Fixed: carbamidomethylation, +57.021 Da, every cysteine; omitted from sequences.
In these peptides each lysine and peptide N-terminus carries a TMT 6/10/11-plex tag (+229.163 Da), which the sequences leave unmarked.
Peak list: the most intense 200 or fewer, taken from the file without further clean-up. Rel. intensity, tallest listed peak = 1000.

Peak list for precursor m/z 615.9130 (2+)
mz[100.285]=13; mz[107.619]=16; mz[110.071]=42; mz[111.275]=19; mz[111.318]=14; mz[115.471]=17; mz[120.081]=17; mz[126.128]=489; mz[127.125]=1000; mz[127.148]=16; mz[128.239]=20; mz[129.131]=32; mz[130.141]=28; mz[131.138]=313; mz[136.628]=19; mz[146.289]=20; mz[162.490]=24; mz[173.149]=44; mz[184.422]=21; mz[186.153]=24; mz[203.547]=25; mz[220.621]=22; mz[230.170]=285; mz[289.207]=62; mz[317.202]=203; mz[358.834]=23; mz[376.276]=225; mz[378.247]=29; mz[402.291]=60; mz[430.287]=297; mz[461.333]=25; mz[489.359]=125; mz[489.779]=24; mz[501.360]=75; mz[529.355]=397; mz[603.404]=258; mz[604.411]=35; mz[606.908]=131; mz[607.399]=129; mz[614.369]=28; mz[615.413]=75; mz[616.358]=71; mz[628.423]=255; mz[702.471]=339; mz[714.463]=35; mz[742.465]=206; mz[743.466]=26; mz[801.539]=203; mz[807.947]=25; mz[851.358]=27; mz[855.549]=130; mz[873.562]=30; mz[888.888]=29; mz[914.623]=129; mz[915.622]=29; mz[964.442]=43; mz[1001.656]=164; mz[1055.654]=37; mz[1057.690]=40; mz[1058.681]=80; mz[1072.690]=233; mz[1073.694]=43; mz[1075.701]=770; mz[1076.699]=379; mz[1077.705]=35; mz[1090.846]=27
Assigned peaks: 376.28 = y1+ +K, 489.36 = y2+ +L, 603.40 = y3+ +N, 702.47 = y4+ +V, 801.54 = y5+ +V, 914.62 = y6+ +L, 317.20 = b1+ +S, 430.29 = b2+ +L, 529.36 = b3+ +V, 628.42 = b4+ +V, 742.47 = b5+ +N, 855.55 = b6+ +L, 289.21 = a1+, 402.29 = a2+, 501.36 = a3+, 606.91 = precursor-H2O++, 607.40 = precursor-NH3++, 230.17 = intact tag, 126.13 = reporter ion, 127.13 = reporter ion, 129.13 = reporter ion, 130.14 = reporter ion, 131.14 = reporter ion, 604.41 = y3+ iso1, 743.47 = b5+ iso1, 915.62 = y6+ iso1
Best match: SLVVNLK
Estimated confidence: confident, 98%
Other possibilities: none close
Modifications: only the fixed ones
Chemical formula: C51[13C]8H105N11[15N]2O14
Matched intensity: 67%
Cleavages seen: 6 of 6
Taxon: Felis catus
Order not shown by the fragments: none

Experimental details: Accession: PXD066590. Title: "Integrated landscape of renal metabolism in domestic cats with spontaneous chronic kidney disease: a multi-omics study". The sample comes from Felis catus. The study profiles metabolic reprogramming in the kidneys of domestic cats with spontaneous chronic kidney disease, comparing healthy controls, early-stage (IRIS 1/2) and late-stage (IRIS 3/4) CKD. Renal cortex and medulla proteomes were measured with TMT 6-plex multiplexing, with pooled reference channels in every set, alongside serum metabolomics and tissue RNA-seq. Sample conditions: material: kidney medulla. Proteins were proteolysed with trypsin. MS/MS acquired on Orbitrap Fusion Lumos.